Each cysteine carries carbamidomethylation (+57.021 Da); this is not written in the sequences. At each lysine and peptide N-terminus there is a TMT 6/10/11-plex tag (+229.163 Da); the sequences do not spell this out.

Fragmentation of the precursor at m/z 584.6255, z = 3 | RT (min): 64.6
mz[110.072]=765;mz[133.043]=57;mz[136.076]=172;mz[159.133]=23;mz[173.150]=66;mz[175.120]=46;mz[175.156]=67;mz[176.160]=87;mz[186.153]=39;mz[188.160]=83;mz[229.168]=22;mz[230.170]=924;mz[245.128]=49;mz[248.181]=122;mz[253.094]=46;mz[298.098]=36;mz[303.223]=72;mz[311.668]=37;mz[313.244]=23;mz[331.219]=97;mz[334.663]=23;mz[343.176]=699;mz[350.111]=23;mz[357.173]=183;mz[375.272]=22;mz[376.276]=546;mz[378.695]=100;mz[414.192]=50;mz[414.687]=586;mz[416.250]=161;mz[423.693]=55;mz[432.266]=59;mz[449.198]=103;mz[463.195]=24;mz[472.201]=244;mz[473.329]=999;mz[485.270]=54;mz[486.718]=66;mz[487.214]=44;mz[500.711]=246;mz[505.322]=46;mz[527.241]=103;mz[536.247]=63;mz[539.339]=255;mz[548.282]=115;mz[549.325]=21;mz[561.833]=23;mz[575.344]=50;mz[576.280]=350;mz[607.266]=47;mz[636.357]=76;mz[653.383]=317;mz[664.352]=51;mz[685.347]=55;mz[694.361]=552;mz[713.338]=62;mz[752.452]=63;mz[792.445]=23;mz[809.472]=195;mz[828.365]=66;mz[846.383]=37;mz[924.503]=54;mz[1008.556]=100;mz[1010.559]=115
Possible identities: {"WCHDN[Deamidated]GVNYK": 0.99}
Modifications: deamidation on N5
Chemical formula: C72[13C]8H116N18[15N]2O22S
Explained intensity: 57%
Assigned peaks: 376.276: y1, 539.339: y2, 653.383: y3, 752.452: y4, 809.472: y5, 924.503: y6, 416.250: b1, 576.280: b2, 713.338: b3, 357.173: b3(2+), 828.365: b4, 414.687: b4(2+), 472.201: b5(2+), 500.711: b6(2+), 607.266: b8(2+), 636.357: y3-NH3, 792.445: y5-NH3, 463.195: b5-H2O(2+), 548.282: a2, 685.347: a3, 253.094: internal HD, 298.098: internal CH, 110.072: imm. H, 133.043: imm. C(cam), 136.076: imm. Y, 230.170: cleaved tag

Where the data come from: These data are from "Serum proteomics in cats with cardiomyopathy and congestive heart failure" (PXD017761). Organism(s): Felis catus. The study looks for serum protein biomarkers of feline primary cardiomyopathy with congestive heart failure. Serum from cats with cardiomyopathy and congestive heart failure, cats with asymptomatic cardiomyopathy and healthy cats was compared by TMT-based quantitative proteomics. Each run is a TMT sixplex pool of five samples plus a pooled internal standard. Digested with trypsin. Source instrument: Q Exactive.